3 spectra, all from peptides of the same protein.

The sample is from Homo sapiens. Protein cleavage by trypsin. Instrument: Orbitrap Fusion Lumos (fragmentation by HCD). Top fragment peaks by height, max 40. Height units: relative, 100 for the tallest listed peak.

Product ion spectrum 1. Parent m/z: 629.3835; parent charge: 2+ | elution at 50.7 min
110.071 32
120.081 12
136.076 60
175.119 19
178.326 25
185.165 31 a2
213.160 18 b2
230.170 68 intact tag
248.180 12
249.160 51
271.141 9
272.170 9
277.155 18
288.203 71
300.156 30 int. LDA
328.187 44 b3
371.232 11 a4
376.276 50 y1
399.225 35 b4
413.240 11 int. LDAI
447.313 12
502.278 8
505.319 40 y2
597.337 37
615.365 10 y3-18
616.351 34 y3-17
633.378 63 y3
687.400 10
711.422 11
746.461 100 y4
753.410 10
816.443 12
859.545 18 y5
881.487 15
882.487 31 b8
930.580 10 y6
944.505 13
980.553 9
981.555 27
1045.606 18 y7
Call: VLDAIIQEK[+229.1629] (prob. 99%)

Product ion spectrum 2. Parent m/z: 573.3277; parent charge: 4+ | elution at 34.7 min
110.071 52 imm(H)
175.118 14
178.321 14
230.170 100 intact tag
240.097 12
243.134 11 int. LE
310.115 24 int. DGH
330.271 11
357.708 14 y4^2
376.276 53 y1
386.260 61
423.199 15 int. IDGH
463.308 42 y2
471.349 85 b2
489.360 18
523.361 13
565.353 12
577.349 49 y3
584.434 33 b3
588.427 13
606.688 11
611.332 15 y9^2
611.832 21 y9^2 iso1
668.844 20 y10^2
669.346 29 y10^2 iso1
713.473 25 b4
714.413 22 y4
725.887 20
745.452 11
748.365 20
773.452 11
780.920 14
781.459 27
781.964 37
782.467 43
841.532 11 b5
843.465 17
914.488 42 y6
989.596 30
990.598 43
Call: LK[+229.1629]LEQIDGHIAEHNSK[+229.1629] (prob. 99%)

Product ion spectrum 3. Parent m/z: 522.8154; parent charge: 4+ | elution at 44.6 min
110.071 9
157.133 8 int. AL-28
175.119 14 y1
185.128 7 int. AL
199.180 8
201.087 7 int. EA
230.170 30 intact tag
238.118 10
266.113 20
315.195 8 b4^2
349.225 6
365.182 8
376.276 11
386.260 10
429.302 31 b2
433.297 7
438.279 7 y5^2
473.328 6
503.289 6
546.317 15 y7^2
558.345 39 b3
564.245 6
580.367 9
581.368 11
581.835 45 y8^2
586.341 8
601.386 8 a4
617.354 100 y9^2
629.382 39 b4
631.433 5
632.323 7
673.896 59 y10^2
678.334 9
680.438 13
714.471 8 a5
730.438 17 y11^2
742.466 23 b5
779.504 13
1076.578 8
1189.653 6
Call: AK[+229.1629]EALIAASETLK[+229.1629]ER (prob. 99%)

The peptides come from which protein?
Structural maintenance of chromosomes protein 4 (SMC4, Q9NTJ3).

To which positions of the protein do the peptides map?
AKEALIAASETLKER (523-537), VLDAIIQEK (599-607), LKLEQIDGHIAEHNSK (1016-1031).

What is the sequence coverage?
covered=40; length=1288 residues; coverage=3%